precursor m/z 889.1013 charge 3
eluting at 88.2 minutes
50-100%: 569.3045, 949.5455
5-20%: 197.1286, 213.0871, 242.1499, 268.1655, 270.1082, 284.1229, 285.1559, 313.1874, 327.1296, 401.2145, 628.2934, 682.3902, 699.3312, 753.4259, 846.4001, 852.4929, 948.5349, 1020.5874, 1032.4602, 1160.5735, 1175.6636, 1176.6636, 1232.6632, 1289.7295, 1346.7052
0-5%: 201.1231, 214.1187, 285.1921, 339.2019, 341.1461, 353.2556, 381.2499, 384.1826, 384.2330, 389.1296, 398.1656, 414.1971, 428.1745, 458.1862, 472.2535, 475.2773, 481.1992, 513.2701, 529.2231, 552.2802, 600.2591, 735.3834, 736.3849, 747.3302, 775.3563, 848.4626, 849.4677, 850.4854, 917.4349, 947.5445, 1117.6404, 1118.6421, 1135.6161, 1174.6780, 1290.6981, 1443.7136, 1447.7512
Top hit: VAAAAEDAFADWTGGPDAPVAIPAPER (near certain, 99%)
PTMs: none; Elemental formula: C119H177N31O39; Error: +0.0 ppm; Share of listed intensity explained: 77%; Bonds covered: 20 of 26; Protein's organism: Myxococcus xanthus; Neutral mass: 2664.282 Da; Residues the ladder does not order: V1-A3, A5-E6, P25-R27
Assignments:
401.2145: y3 +PER
472.2535: y4 +A
569.3045: y5 +P
285.1559: y5 2+
682.3902: y6 +I
753.4259: y7 +A
852.4929: y8 +V
949.5455: y9 +P
475.2773: y9 2+
1020.5874: y10 +A
1135.6161: y11 +D
1232.6632: y12 +P
1346.7052: y14 +GG
1447.7512: y15 +T
242.1499: b3 +VAA
313.1874: b4 +A
513.2701: b6 +AE
628.2934: b7 +D
699.3312: b8 +A
846.4001: b9 +F
917.4349: b10 +A
1032.4602: b11 +D
552.2802: y5-NH3
285.1921: a4
197.1286: internal-PV
213.0871: internal-PD
214.1187: internal-AAA
268.1655: internal-APV
270.1082: internal-GPD
284.1229: internal-PDA
327.1296: internal-GGPD
339.2019: internal-APVA
341.1461: internal-GPDA
381.2499: internal-PVAI

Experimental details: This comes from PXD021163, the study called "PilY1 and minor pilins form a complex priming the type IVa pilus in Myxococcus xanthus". The specimen is from Myxococcus xanthus DK 1622. Experimental condition: strain: DK1622 derivative. Proteolysis: trypsin. The instrument in this experiment was Q Exactive.